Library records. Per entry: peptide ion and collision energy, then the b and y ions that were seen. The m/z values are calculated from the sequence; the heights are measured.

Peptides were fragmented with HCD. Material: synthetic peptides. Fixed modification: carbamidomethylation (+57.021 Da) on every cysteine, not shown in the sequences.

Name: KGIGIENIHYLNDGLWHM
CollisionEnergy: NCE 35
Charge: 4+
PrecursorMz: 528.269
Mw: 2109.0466
ions:
  150.058: 297  # y1
  186.124: 49  # b2
  237.102: 48  # y3 2+
  287.117: 863  # y2
  293.644: 70  # y4 2+
  299.208: 73  # b3
  322.155: 27  # y5 2+
  356.229: 350  # b4
  469.313: 352  # b5
  473.197: 1000  # y3
  481.775: 591  # b9 2+
  563.306: 477  # b10 2+
  586.281: 174  # y4
  598.356: 140  # b6
  619.848: 297  # b11 2+
  643.293: 184  # y10 2+
  643.302: 184  # y5
  654.339: 37  # b17 3+
  676.870: 395  # b12 2+
  712.399: 104  # b7
  734.383: 153  # b13 2+
  758.329: 49  # y6
  762.894: 294  # b14 2+
  825.483: 192  # b8
  962.542: 124  # b9

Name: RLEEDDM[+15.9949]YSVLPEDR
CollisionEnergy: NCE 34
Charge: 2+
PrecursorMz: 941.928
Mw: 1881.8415
ions:
  175.119: 1000  # y1
  270.192: 34  # b2
  290.146: 559  # y2
  399.235: 169  # b3
  516.241: 404  # y4
  528.278: 124  # b4
  629.325: 128  # y5
  643.305: 537  # b5
  728.394: 112  # y6
  758.332: 917  # b6
  815.426: 90  # y7
  905.367: 39  # b7
  978.489: 150  # y8
  1125.525: 69  # y9
  1155.462: 25  # b9
  1240.551: 36  # y10
  1367.615: 34  # b11
  1708.737: 37  # b14

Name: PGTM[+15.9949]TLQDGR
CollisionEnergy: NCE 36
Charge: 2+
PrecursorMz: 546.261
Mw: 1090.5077
ions:
  155.081: 384  # b2
  175.119: 124  # y1
  232.140: 1000  # y2
  256.129: 226  # b3
  347.167: 143  # y3
  403.165: 72  # b4
  475.226: 330  # y4
  504.212: 39  # b5
  588.310: 396  # y5
  689.358: 680  # y6
  745.355: 57  # b7
  836.393: 127  # y7
  860.382: 39  # b8
  937.441: 81  # y8
  994.462: 284  # y9

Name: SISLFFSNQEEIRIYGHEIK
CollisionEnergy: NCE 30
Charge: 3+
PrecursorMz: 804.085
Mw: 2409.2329
ions:
  147.113: 70  # y1
  201.123: 571  # b2
  260.197: 77  # y2
  288.155: 299  # b3
  526.298: 66  # y4
  583.320: 99  # y5
  776.394: 136  # b13 2+
  814.923: 201  # y13 2+
  858.439: 734  # y14 2+
  931.973: 1000  # y15 2+
  1005.508: 964  # y16 2+
  1062.050: 189  # y17 2+
  1105.566: 727  # y18 2+